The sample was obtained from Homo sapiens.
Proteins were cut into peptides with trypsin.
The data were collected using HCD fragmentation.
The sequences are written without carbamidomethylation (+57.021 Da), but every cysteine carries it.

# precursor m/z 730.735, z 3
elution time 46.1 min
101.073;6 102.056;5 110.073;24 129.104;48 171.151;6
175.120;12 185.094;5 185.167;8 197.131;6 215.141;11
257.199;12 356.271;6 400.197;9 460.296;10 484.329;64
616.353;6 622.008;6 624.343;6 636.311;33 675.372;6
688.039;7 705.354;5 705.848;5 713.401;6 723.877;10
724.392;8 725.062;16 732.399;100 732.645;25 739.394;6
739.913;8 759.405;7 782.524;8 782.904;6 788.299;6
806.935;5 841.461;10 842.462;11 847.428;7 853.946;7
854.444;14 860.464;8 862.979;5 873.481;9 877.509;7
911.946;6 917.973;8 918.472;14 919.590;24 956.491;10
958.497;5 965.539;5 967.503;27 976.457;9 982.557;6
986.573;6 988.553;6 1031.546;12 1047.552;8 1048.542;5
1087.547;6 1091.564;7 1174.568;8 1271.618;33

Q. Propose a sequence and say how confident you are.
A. KKVDLVVHPSMDQNDPLVR (very strong)

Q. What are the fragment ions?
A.
Imm-Q 101.07
Imm-H 110.07
b2++ 129.10
y1 175.12
internal-PS 185.09
b2 257.20
b3 356.27
b8++ 460.30
y4 484.33
y11++ 636.31
b12++ 675.37
y18+++ 688.04
y6 713.40
prec-NH3+++ 725.06
b13++ 739.39
b7 782.52
y7 841.46
b15++ 853.95
b15++ isotope 854.44
y15++ 860.46
y16++ 917.97
y16++ isotope 918.47
b8 919.59
y8 956.49
y17-H2O++ 958.50
y17++ 967.50
y18++ 1031.55
y10 1174.57
y11 1271.62